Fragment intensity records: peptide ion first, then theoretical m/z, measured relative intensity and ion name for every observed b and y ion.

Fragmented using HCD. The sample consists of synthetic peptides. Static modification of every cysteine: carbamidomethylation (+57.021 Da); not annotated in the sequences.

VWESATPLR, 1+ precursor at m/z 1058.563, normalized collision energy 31
175.119[62] "y1"
286.155[29] "b2"
385.256[29] "y3"
415.198[18] "b3"
486.303[13] "y4"
573.267[10] "b5"
644.373[100] "y6"
674.314[20] "b6"

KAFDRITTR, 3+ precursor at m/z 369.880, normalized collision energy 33
175.119[16] "y1"
276.167[3] "y2"
323.703[23] "y5^2"
377.214[10] "y3"
381.217[5] "y6^2"
454.751[27] "y7^2"
490.270[100] "y8^2"

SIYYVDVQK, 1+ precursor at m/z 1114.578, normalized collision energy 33
147.113[4] "y1"
201.123[23] "b2"
275.171[18] "y2"
364.187[100] "b3"
374.240[27] "y3"
489.267[43] "y4"
527.250[39] "b4"
588.335[22] "y5"
626.318[11] "b5"
741.345[19] "b6"
751.398[16] "y6"
840.414[3] "b7"
914.462[13] "y7"

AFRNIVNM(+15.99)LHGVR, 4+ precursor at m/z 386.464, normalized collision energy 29
175.119[46] "y1"
188.111[2] "b3^2"
219.113[10] "b2"
234.638[29] "y4^2"
245.132[5] "b4^2"
274.187[10] "y2"
291.180[11] "y5^2"
301.674[4] "b5^2"
331.209[72] "y3"
351.208[5] "b6^2"
364.697[22] "y6^2"
375.214[18] "b3"
408.230[2] "b7^2"
421.719[100] "y7^2"
442.247[25] "y11^3"
468.268[98] "y4"
471.253[39] "y8^2"
489.257[85] "b4"
491.270[49] "y12^3"
581.352[54] "y5"
602.341[67] "b5"
728.387[7] "y6"
842.430[4] "y7"

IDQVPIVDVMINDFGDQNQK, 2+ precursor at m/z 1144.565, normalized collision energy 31
147.113[5] "y1"
229.118[15] "b2"
357.177[100] "b3"
389.214[10] "y3"
456.245[20] "b4"
517.273[11] "y4"
689.321[10] "y6"
765.451[5] "b7"
836.390[23] "y7"
951.417[7] "y8"
1065.460[22] "y9"
1178.544[14] "y10"
1309.584[20] "y11"
1523.679[11] "y13"
1622.748[8] "y14"
1832.885[28] "y16"

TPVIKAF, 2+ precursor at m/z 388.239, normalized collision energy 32
166.086[42] "y1"
199.108[17] "b2"
237.123[9] "y2"
289.189[1] "y5^2"
298.176[10] "b3"
337.715[100] "y6^2"
365.218[66] "y3"
411.260[3] "b4"
478.302[53] "y4"
577.371[33] "y5"
610.392[2] "b6"
674.424[8] "y6"

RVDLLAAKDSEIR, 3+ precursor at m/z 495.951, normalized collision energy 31
175.119[22] "y1"
288.203[47] "y2"
299.190[3] "b5^2"
334.708[3] "b6^2"
371.204[25] "b3"
374.203[28] "y6^2"
409.722[19] "y7^2"
417.246[3] "y3"
445.241[16] "y8^2"
484.288[56] "b4"
491.788[22] "b9^2"
504.278[41] "y4"
535.304[3] "b10^2"
558.325[6] "y10^2"
597.372[50] "b5"
599.825[9] "b11^2"
619.305[100] "y5"
668.409[56] "b6"
739.446[47] "b7"
747.400[34] "y6"
818.437[22] "y7"
889.474[12] "y8"

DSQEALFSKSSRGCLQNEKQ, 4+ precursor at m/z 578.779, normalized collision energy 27
147.076[24] "y1"
203.066[22] "b2"
275.171[3] "y2"
331.125[3] "b3"
460.167[3] "b4"
507.919[7] "y13^3"
518.257[6] "y4"
556.942[22] "y14^3"
594.637[19] "y15^3"
618.316[43] "y16^3"
646.315[4] "y5"
653.812[10] "y11^2"
661.330[100] "y17^3"
704.016[57] "y18^3"
717.860[5] "y12^2"
733.027[7] "y19^3"
761.376[9] "y13^2"
834.910[13] "y14^2"
891.452[3] "y15^2"
926.970[7] "y16^2"